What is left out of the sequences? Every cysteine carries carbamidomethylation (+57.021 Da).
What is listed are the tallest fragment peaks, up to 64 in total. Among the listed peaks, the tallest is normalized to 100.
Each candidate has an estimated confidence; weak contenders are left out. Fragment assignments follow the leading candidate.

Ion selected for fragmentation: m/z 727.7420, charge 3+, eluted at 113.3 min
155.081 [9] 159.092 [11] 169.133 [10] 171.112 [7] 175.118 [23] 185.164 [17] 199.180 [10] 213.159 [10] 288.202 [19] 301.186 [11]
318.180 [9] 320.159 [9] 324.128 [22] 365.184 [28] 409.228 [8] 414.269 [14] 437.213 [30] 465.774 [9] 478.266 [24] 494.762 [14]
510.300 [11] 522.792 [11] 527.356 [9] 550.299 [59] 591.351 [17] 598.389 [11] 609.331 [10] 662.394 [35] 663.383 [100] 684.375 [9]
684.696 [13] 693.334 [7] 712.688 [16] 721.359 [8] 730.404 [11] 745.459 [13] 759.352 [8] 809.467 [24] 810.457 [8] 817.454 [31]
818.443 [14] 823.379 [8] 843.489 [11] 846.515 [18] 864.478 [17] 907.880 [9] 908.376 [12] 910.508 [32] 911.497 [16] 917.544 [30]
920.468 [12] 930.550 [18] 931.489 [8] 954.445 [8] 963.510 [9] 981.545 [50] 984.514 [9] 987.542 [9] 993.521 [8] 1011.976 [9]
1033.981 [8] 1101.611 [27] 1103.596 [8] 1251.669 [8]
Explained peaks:
663.383: b6
550.299: b5
981.545: y9
662.394: y6
910.508: y8
817.454: b8
437.213: b4
917.544: y9-CH4SO
365.184: y3
1101.611: b12
809.467: y7
478.266: y4
324.128: b3
930.550: b9
591.351: y5
864.478: y18-NH3++
414.269: y4-CH4SO
745.459: y7-CH4SO
522.792: b11++
598.389: y6-CH4SO
301.186: y3-CH4SO
320.159: ATF internal
155.081: PG internal
465.774: b9++
527.356: y5-CH4SO
1251.669: y13
409.228: b8++
171.112: GI internal
Proposed sequence: GEHIIIPGIGGGVATFALLM[+15.9949]AK
Confidence in the match: confident, 99%
Formula: C100H165N25O27S
Theoretical neutral mass: 2180.2027 Da
Precursor error: +0.7 ppm
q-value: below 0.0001
From protein: Oxidoreductase (BATR1942_07305, A0ABN3Z8R7)
Species: Bacillus atrophaeus

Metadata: Sample source (organism): Bacillus atrophaeus ATCC 9372. Experimental condition: strain: ATCC 9372; material: spores; extract: SDS-PAGE single band, trypsin digest. Enzymatic digestion was performed using trypsin. The instrument used was Q Exactive HF.